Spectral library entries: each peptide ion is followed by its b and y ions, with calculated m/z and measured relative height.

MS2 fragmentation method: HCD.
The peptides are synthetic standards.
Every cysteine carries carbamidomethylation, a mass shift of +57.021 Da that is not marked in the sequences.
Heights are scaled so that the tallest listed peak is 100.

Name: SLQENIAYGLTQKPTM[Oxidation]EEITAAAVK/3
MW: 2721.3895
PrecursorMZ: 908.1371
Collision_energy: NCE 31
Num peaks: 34
147.113 56 y1
159.113 2 y3++
201.123 95 b2
246.181 30 y2
317.218 18 y3
329.182 34 b3
388.255 15 y4
458.225 25 b4
459.293 7 y5
560.340 21 y6
572.267 24 b5
590.300 2 y11++
638.826 10 y12++
673.424 11 y7
685.352 41 b6
702.874 18 y13++
756.389 9 b7
817.427 24 y15++
873.969 2 y16++
902.480 15 y17++
976.473 33 b9
984.011 34 y18++
1019.530 100 y19++
1025.494 84 b18++
1078.545 6 y10
1089.557 3 b10
1133.093 13 y21++
1179.593 4 y11
1197.615 15 y22++
1261.644 17 y23++
1276.645 63 y12
1318.664 3 b12
1404.740 5 y13
1633.847 4 y15

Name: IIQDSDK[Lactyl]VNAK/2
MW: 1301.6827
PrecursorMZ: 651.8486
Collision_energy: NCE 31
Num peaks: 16
147.113 100 y1
218.150 19 y2
227.175 33 b2
332.193 31 y3
355.234 6 b3
417.222 1 y7++
431.261 16 y4
474.735 4 y8++
486.256 1 b8++
557.293 2 b5
631.377 23 y5
746.404 11 y6
833.436 23 y7
948.463 44 y8
971.504 1 b8
1076.522 64 y9

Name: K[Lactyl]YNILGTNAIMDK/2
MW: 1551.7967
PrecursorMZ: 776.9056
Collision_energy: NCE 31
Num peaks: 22
147.113 15 y1
262.140 18 y2
364.187 78 b2
381.213 1 b6++
393.180 43 y3
478.230 100 b3
506.264 16 y4
524.277 3 b9++
577.301 12 y5
591.314 41 b4
595.316 3 y11++
691.344 19 y6
704.398 3 b5
792.392 15 y7
849.413 88 y8
862.467 1 b7
962.498 71 y9
976.510 1 b8
1047.547 4 b9
1075.582 20 y10
1189.625 43 y11
1352.688 6 y12

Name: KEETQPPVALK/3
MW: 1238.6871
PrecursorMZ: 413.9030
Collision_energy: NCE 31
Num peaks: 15
147.113 62 y1
166.121 1 y3++
258.145 17 b2
260.197 5 y2
308.650 2 b5++
312.708 26 y6++
331.234 9 y3
387.187 12 b3
430.302 11 y4
488.235 20 b4
527.355 51 y5
616.294 16 b5
624.408 100 y6
853.514 1 y8
980.505 3 b9

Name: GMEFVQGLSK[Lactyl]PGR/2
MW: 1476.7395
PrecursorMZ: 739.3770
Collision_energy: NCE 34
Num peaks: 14
175.119 100 y1
189.069 35 b2
318.112 32 b3
329.193 77 y3
365.216 4 y6++
465.180 9 b4
529.309 13 y4
616.341 33 y5
729.425 9 y6
786.447 53 y7
914.505 53 y8
1013.574 20 y9
1149.561 4 b10
1160.642 5 y10

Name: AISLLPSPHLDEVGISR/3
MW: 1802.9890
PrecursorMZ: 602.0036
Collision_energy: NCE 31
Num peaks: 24
175.119 100 y1
185.128 79 b2
262.151 10 y2
375.235 18 y3
385.245 63 b4
432.257 9 y4
498.329 5 b5
513.272 19 y9++
531.325 1 y5
561.799 62 y10++
653.841 91 y12++
660.367 16 y6
710.383 60 y13++
715.388 6 b14++
766.925 9 y14++
779.466 1 b8
810.441 25 y15++
888.479 47 y8
916.525 15 b9
1025.537 6 y9
1122.590 24 y10
1209.622 3 y11
1306.675 14 y12
1419.759 3 y13

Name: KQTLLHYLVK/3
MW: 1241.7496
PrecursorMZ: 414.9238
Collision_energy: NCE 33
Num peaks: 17
147.113 100 y1
246.181 54 y2
257.161 20 b2
330.197 11 y5++
359.265 24 y3
361.221 55 b6++
386.739 12 y6++
442.753 22 b7++
471.293 17 b4
522.329 55 y4
548.829 10 b9++
584.377 40 b5
659.388 41 y5
721.436 40 b6
772.472 19 y6
884.499 7 b7
885.556 6 y7

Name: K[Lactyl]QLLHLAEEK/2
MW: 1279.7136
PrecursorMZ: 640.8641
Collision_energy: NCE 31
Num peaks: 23
147.113 67 y1
276.155 41 y2
329.182 100 b2
346.708 7 b5++
363.693 8 y6++
403.250 5 b6++
405.198 13 y3
420.235 1 y7++
438.769 3 b7++
442.266 51 b3
476.235 44 y4
476.777 3 y8++
503.290 7 b8++
540.806 4 y9++
589.319 38 y5
692.409 17 b5
726.378 47 y6
805.493 8 b6
839.462 46 y7
876.530 15 b7
952.546 65 y8
1005.573 20 b8
1134.615 12 b9

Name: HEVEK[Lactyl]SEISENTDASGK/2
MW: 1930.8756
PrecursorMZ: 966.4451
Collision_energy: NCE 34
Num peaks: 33
147.113 11 y1
204.134 24 y2
267.109 100 b2
291.166 32 y3
362.203 34 y4
366.177 31 b3
477.230 14 y5
495.220 28 b4
556.267 2 b9++
578.278 14 y6
692.321 21 y7
695.336 29 b5
728.334 2 b12++
782.368 11 b6
821.364 10 y8
821.366 10 b14++
893.392 15 b16++
908.396 44 y9
911.411 31 b7
1021.480 18 y10
1024.495 32 b8
1111.527 11 b9
1150.522 11 y11
1237.554 36 y12
1240.569 7 b10
1354.612 6 b11
1437.670 17 y13
1455.660 3 b12
1566.713 15 y14
1570.687 7 b13
1641.724 4 b14
1665.781 24 y15
1794.824 5 y16

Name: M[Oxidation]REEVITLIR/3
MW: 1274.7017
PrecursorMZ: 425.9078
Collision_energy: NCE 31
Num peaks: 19
175.119 36 y1
201.147 1 y3++
251.671 4 y4++
281.618 6 b4++
288.203 26 y2
304.144 2 b2
331.152 2 b5++
387.694 1 b6++
401.287 25 y3
433.186 4 b3
438.218 2 b7++
502.335 100 y4
562.229 41 b4
564.840 1 y9++
615.419 25 y5
661.297 62 b5
714.487 2 y6
774.381 9 b6
875.429 3 b7

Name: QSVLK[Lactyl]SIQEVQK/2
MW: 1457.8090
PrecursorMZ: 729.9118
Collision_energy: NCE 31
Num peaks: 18
147.113 69 y1
216.098 53 b2
275.171 38 y2
315.166 56 b3
374.240 14 y3
414.745 2 b7++
428.250 12 b4
503.282 24 y4
516.290 13 y8++
572.832 8 y9++
628.366 4 b5
631.341 32 y5
744.425 23 y6
831.457 100 y7
1031.573 52 y8
1144.657 36 y9
1243.726 11 y10
1330.758 6 y11

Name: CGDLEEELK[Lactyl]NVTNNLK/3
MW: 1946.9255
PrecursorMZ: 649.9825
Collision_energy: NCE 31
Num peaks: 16
147.113 18 y1
260.197 8 y2
374.240 15 y3
488.283 19 y4
501.783 5 y8++
558.325 1 y9++
589.330 100 y5
622.846 1 y10++
687.367 1 y11++
688.399 33 y6
802.442 87 y7
844.875 1 b14++
1002.558 30 y8
1115.642 5 y9
1244.684 2 y10
1373.727 2 y11